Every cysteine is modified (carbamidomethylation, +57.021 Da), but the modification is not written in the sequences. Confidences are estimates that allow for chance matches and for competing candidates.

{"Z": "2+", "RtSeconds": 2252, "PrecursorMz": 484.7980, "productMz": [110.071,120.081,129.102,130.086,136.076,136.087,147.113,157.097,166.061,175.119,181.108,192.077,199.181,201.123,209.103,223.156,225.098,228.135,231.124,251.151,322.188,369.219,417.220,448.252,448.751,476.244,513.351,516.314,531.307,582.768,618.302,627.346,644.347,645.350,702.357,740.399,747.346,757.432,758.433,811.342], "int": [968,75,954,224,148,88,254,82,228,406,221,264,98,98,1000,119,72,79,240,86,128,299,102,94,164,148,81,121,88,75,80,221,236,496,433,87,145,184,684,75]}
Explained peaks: 175.119: y1; 201.123: a2; 513.351: y4
Proposed peptide: VEQVLKPR [0.60]; alternatively LRPAEVGVK [0.05]
The evidence is split between these peptides.
Measured neutral mass: 967.581 Da
Another precursor seems to contribute: AHINLGNAR (2+), giving 209.103: b2; 322.188: b3; 417.220: y4; 644.347: y6; 757.432: y7

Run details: Protein digestion was performed with trypsin. Instrument: Orbitrap Exploris 480 (fragmentation by HCD).